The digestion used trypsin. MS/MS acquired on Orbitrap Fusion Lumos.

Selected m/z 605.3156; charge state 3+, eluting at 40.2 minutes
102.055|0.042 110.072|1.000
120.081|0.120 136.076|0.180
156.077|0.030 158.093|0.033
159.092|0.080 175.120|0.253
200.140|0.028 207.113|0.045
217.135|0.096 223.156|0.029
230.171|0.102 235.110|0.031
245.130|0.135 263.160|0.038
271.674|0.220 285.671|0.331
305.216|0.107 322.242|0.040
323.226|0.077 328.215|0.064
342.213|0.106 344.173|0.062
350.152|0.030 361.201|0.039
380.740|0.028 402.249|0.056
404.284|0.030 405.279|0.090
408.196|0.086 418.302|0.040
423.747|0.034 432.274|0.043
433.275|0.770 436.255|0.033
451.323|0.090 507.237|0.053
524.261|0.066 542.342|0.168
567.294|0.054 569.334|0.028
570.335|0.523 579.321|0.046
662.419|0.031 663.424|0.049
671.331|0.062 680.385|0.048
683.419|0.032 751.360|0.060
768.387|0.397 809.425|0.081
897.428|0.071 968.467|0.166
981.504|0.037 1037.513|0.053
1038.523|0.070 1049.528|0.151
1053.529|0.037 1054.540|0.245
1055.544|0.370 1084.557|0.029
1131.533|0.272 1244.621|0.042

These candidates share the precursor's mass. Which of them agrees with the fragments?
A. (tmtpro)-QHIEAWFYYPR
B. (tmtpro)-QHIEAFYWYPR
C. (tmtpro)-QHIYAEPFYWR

C

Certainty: 90%
Identified fragments:
110.07 → H immonium
433.28 → b1
570.34 → b2
768.39 → y5
285.67 → b2++
1131.53 → y8
175.12 → y1
136.08 → Y immonium
542.34 → a2
968.47 → y7
245.13 → internal PF
120.08 → F immonium
305.22 → tag ion
342.21 → b3++
217.14 → internal PF-CO
405.28 → a1
408.20 → internal PFY
159.09 → W immonium
897.43 → y6
524.26 → y3
671.33 → y4
344.17 → y2-NH3
751.36 → y5-NH3
507.24 → y3-NH3
207.11 → internal YA-CO
102.06 → E immonium
1244.62 → y9
361.20 → y2
423.75 → b4++
158.09 → y1-NH3
683.42 → b3
235.11 → internal YA
350.15 → internal YW